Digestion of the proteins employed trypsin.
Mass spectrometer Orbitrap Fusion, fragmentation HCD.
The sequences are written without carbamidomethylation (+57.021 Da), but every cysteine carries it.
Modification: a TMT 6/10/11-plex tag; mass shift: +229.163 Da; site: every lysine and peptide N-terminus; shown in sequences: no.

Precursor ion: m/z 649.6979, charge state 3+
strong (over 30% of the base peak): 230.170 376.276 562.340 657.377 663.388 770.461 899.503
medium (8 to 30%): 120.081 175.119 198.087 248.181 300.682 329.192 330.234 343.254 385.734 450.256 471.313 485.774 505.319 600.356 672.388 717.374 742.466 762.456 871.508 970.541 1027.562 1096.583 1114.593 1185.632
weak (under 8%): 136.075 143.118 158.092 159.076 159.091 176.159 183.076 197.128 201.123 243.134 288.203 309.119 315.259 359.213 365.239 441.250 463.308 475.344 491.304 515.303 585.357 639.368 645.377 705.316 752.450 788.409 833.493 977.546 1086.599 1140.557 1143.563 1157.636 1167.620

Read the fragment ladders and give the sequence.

The precursor ion at m/z 649.6979 carries charge 3+, so its neutral mass is 1946.072 Da.

The y ladder begins at 19.018 (water plus a proton) and is read from the C-terminus:
y1 376.276: +357.258 = K(+229.16)
y2 505.319: +129.043 = E
y3 562.340: +57.021 = G
y4 663.388: +101.048 = T
y5 762.456: +99.068 = V
y6 833.493: +71.037 = A
y8 977.546: +144.053 = a gap, perhaps G + S
Between the last y ion and the whole peptide (MH+): 969.53 = an open gap

Starting from a proton (1.007), the b series reads from the N-terminus:
b1 343.254: +342.247 = L/I with the terminal +229.16
b2 471.313: +128.059 = Q
b3 600.356: +129.043 = E
b4 657.377: +57.021 = G
b5 770.461: +113.084 = L/I
b6 899.503: +129.042 = E
b7 970.541: +71.038 = A
b8 1027.562: +57.021 = G
b9 1114.593: +87.031 = S
b10 1185.632: +71.039 = A

The sequence assigned to this spectrum is LQEGLEAGSAVTGEK, and its computed mass is 1946.073 Da. The steps do not tell L from I, so the letters chosen there are not shown by the ladders.

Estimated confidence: 0.99
Ions assigned: 159.076 is internal SA; 201.123 is internal VT; 230.170 is intact tag; 243.134 is internal LE; 315.259 is a1; 343.254 is b1; 376.276 is y1; 471.313 is b2; 505.319 is y2; 562.340 is y3; 600.356 is b3; 639.368 is b4-H2O; 645.377 is y4-H2O; 657.377 is b4; 663.388 is y4; 742.466 is a5; 752.450 is b5-H2O; 762.456 is y5; 770.461 is b5; 833.493 is y6; 871.508 is a6; 899.503 is b6; 970.541 is b7; 977.546 is y8; 1027.562 is b8; 1086.599 is a9; 1096.583 is b9-H2O; 1114.593 is b9; 1157.636 is a10; 1167.620 is b10-H2O; 1185.632 is b10